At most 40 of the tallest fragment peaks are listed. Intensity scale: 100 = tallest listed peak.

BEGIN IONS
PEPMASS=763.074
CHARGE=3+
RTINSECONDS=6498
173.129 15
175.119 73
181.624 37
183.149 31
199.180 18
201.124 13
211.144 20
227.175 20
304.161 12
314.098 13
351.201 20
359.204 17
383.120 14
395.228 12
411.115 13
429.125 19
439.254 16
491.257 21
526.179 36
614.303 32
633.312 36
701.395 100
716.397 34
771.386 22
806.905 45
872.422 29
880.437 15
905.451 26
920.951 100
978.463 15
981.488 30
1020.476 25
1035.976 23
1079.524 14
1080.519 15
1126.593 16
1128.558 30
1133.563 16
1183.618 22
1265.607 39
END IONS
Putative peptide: LLFDQVPLVEIDGM[+15.9949]PLTQSR, 0.90
Chemical formula: C102H167N25O32S
Calculated monoisotopic mass: 2286.1930 Da
Intensity explained: 34%
Neutral mass: 2286.200 Da
Order not fixed by the main ion series: F3-V6, P7-E10, G13-M14, P15-L16, T17-S19
What each peak is: 175.119 is y1, 199.180 is a2, 227.175 is b2, 351.201 is y6++, 439.254 is internal PLVE, 491.257 is y4, 701.395 is y6, 716.397 is b6, 905.451 is y8, 1020.476 is y9, 1133.563 is y10
Likely interfering peptide: ESDDPMAYIHFTAEGEVTFK (3+, m/z 763.01): 395.228 is y3, 880.437 is y8, 981.488 is y9, 1128.558 is y10

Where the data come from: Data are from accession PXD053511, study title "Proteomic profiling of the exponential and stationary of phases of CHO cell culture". Species: Cricetulus griseus. Experimental condition: strain: CHO-K1GS (non-antibody producing); material: cell pellet; medium: CD FortiCHO with 4 mM L-glutamine; treatment: cycloheximide before harvest; dose: 100 µg/ml for 5 min; time: 96 h (exponential phase). The peptides result from digestion with trypsin. Acquired on Orbitrap Eclipse with HCD.